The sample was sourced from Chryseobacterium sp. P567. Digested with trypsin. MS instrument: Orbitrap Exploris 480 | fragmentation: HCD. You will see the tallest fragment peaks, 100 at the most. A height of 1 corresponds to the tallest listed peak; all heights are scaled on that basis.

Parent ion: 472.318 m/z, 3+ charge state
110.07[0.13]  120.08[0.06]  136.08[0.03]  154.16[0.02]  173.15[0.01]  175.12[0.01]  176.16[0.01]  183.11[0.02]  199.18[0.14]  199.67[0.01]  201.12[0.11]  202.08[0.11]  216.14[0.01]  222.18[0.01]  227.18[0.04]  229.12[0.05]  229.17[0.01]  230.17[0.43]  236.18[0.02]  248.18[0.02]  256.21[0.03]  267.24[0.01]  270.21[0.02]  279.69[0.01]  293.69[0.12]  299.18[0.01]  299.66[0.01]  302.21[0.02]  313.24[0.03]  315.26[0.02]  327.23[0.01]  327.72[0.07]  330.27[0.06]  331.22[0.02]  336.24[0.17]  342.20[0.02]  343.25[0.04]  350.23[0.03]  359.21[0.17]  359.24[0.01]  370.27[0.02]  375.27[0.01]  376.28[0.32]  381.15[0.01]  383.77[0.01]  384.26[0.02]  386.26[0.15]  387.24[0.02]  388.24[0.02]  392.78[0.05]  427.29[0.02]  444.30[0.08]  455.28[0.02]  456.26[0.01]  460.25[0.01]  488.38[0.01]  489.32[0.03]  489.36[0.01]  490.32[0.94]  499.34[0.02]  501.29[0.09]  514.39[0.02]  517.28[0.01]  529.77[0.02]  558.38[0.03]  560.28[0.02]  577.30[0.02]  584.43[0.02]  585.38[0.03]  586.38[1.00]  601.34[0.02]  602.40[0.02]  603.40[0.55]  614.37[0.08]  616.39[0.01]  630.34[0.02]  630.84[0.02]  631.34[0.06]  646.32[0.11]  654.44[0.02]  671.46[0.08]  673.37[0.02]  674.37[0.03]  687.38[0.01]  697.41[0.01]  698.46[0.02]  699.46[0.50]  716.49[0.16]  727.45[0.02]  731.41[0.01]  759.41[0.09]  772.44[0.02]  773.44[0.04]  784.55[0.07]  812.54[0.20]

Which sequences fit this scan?
IK(tmt)DLLINK(tmt)
Confidence: 98%

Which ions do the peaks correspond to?
mz,ion
201.12,int DL-CO
227.18,b2-H2O(2+)
229.12,int DL
230.17,whole tag
236.18,b2(2+)
293.69,b3(2+)
302.21,y3(2+)
342.20,int DLL
350.23,b4(2+)
376.28,y1
455.28,int DLLI
490.32,y2
558.38,a3
586.38,b3
603.40,y3
671.46,a4
699.46,b4
716.49,y4
784.55,a5
812.54,b5

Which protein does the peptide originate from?
Phosphoribosylformylglycinamidine synthase (EG352_06230, A0AAD0YUH5, Chryseobacterium indologenes), residues 129 to 136; the same sequence is also encoded elsewhere (other genes: 5).

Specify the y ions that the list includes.
y1, y2, y3 and y4.

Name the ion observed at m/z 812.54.
The peak at m/z 812.54 is the ion b5, which here means the first 5 residues (IKDLL), charge 1+.

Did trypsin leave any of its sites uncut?
The peptide has 1, after K2.